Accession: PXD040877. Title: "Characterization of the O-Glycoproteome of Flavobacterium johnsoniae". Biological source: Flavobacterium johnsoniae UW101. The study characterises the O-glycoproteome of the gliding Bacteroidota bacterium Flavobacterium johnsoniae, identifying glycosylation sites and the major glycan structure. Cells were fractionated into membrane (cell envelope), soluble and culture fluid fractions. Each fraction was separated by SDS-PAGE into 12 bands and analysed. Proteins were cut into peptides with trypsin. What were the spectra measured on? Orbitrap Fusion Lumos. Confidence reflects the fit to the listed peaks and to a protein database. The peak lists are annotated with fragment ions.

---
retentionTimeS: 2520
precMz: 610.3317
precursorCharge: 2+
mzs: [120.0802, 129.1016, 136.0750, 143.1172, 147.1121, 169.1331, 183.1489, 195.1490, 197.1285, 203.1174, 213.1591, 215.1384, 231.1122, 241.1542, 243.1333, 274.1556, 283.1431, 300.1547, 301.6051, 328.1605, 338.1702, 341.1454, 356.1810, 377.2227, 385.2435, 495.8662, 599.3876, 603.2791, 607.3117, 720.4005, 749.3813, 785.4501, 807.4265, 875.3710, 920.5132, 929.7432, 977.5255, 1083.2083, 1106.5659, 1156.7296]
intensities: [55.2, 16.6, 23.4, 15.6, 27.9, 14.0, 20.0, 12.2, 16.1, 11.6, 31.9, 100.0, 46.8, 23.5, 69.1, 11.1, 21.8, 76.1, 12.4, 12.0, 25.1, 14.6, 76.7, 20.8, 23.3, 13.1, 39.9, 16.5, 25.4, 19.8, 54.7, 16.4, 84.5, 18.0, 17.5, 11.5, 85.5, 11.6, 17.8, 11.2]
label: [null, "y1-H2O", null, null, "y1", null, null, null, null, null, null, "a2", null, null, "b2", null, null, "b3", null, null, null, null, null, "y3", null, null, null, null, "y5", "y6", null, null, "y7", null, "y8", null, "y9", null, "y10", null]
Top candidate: LEGISITEMVK
Assignment confidence: firm
Formula: C53H94N12O18S
Precursor error: -3.4 ppm
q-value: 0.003
Protein match: UspA domain protein (Fjoh_1627, A5FJF6)
Protein's organism: Flavobacterium johnsoniae
Observed mass: 1218.649 Da
Termini: one end was not made by the enzyme
Stretches of unproven order: T7-E8, M9-V10